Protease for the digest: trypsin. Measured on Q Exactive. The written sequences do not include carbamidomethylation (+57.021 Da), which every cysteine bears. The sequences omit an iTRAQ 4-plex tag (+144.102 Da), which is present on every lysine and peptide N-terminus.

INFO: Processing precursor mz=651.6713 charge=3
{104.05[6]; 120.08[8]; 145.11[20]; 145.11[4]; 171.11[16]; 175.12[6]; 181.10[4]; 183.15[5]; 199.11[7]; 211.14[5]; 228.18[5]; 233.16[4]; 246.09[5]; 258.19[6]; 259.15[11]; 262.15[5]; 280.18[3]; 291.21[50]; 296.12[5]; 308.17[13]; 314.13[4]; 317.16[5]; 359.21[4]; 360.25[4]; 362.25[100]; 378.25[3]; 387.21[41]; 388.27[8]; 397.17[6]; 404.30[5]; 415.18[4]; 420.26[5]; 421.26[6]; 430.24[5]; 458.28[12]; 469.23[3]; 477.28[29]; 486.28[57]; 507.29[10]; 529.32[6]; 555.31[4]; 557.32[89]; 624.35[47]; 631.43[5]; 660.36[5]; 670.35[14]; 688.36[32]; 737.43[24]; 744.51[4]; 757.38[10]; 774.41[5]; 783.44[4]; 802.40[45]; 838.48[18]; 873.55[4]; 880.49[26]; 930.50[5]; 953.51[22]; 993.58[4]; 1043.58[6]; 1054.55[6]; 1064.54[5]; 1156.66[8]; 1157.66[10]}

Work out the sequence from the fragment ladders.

Precursor record: m/z 651.6713 | charge 3+ | neutral mass 1951.992 Da.

Beginning at water plus a proton (19.018), read the y ions from the C-terminus:
y1 291.21: +272.19 = K(+144.10)
y2 362.25: +71.04 = A
y3 477.28: +115.03 = D
y4 624.35: +147.07 = F
y5 737.43: +113.08 = L/I
y6 838.48: +101.05 = T
y7 953.51: +115.03 = a gap consistent with D
y8 1054.55: +101.04 = T
Gap from the last y ion to MH+: 898.45 = an unassigned stretch

b ions: N-terminus first, starting mass one proton (1.007):
b1 259.15: +258.14 = N with the terminal +144.10
b2 387.21: +128.06 = Q
b3 486.28: +99.07 = V
b4 557.32: +71.04 = A
b5 688.36: +131.04 = M
b6 802.40: +114.04 = N

The complement of y 1054.55 lies 97.06 from b 802.40: P

These steps get as far as NQVAMNPT(115.03 Da)TLFDAK, leaving the gaps open. L is written for L/I.

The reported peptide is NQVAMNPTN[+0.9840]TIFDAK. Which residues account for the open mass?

N[+0.9840] accounts for the 115.03 gap (calc. 115.027).
Total: 1951.992 Da calculated, 1951.992 Da from the precursor.

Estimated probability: 99%
What each peak is:
immonium M	104.05
immonium F	120.08
cleaved tag	145.11
internal VA	171.11
internal PT-H2O	181.10
internal PT	199.11
internal MN	246.09
b1	259.15
y1	291.21
internal PTN[+0.9840]-H2O	296.12
internal PTN[+0.9840]	314.13
a2	359.21
y2	362.25
b2	387.21
internal PTN[+0.9840]T	415.18
a3	458.28
y3	477.28
b3	486.28
b4	557.32
y4	624.35
a5	660.36
b5-H2O	670.35
b5	688.36
y5	737.43
a6	774.41
b6	802.40
y6	838.48
y7	953.51
y8	1054.55